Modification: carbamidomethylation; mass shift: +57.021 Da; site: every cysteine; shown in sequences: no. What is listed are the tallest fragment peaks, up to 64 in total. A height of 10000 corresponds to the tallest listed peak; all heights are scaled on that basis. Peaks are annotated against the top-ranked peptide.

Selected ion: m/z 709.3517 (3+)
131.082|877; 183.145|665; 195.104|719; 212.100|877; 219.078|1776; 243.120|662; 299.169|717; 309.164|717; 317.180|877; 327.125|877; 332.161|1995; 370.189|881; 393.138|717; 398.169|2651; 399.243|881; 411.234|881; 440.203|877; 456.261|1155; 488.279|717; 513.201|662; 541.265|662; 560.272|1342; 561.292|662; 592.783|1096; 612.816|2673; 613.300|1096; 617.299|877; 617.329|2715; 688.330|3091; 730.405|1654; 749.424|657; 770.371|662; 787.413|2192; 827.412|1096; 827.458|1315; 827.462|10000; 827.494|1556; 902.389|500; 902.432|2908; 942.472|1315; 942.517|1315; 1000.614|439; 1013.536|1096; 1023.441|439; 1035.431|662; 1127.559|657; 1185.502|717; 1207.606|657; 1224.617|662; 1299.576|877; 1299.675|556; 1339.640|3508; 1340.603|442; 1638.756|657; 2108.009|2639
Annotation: 488.28 y(4), 617.33 y(5) +E, 309.16 y(5)++, 730.41 y(6) +I, 827.46 y(7) +P, 942.47 y(8) +D, 1013.54 y(9) +A, 1127.56 y(10) +N, 1224.62 y(11) +P, 612.82 y(11)++, 1339.64 y(12) +D, 219.08 b(2) +AM[Oxidation], 332.16 b(3) +I, 560.27 b(5) +LD, 617.30 b(6) +G, 688.33 b(7) +A, 787.41 b(8) +V, 902.43 b(9) +D, 1299.58 b(13), 1638.76 b(16) +PIE, 1207.61 y(11)-NH3, 212.10 internal PN, 327.13 internal DPN, 398.17 internal DPNA
Best candidate: AM[Oxidation]ILDGAVDPNADPIEAELR
Match probability: 0.99
PTMs: oxidation on M2
Formula: C90H148N24O33S
Calculated mass: 2125.0361 Da
Precursor mass error: -1.3 ppm
Share of listed intensity explained: 63%
Bond coverage: 14 of 19
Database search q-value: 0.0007
Observed mass: 2125.033 Da

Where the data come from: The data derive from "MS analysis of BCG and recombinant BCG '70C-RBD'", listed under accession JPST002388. The sample: organism: Mycobacterium bovis BCG; medium: Sauton medium; extract: SDS-PAGE gel band, in-gel trypsin digest. The digest was prepared with trypsin. Which instrument? TripleTOF 5600.